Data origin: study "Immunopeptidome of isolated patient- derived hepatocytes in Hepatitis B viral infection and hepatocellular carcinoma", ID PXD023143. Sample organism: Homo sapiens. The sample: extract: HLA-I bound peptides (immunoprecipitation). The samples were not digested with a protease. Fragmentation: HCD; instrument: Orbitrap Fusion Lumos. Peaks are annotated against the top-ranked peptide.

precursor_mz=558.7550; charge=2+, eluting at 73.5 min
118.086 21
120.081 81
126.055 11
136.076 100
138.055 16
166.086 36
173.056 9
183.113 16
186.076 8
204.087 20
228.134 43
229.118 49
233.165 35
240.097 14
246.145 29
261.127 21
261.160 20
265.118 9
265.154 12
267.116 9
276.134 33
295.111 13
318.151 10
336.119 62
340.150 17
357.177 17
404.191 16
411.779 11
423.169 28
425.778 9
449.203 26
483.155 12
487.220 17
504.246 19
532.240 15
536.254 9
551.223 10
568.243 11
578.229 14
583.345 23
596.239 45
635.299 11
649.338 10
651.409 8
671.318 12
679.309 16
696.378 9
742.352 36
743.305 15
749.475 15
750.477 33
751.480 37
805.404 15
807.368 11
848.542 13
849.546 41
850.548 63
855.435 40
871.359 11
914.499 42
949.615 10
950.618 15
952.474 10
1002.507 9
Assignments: 118.086 y1 +V, 246.145 y2 +Q, 173.056 b2 +DG, 336.119 b3 +Y, 449.203 b4 +L, 596.239 b5 +M(+15.99), 743.305 b6 +F, 871.359 b7 +Q, 228.134 y2-H2O, 229.118 y2-NH3, 357.177 y3-NH3, 504.246 y4-NH3, 532.240 b5-CH4SO, 578.229 b5-H2O, 679.309 b6-CH4SO, 807.368 b7-CH4SO, 568.243 a5, 404.191 FQQ internal, 423.169 M(+15.99)FQ internal, 536.254 LM(+15.99)FQ internal, 120.081 imm(F), 136.076 imm(Y)
Candidates:
1) DGYLM(+15.99)FQQV (0.99)
Chemical formula: C50H73N11O16S; Mass error: -0.3 ppm; Matched intensity: 44%; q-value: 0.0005; Order not shown by the fragments: D1-G2